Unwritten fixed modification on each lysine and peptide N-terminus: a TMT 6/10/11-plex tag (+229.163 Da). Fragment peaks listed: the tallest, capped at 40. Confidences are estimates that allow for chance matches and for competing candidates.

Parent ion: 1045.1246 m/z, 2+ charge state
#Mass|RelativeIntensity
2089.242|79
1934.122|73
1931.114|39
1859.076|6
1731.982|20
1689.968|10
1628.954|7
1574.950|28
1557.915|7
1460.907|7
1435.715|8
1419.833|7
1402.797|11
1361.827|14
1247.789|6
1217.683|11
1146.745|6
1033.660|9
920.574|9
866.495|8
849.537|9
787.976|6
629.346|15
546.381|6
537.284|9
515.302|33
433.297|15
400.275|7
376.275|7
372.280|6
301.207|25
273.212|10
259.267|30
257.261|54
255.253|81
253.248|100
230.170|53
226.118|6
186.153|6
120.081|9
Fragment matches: none
Sequence: unassigned
Precursor neutral mass: 2088.235 Da

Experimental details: Sample: Lathyrus oleraceus subsp. oleraceus. Recorded for this sample: material: seed protein isolate. Cleavage enzyme: trypsin. MS/MS acquired on Q Exactive.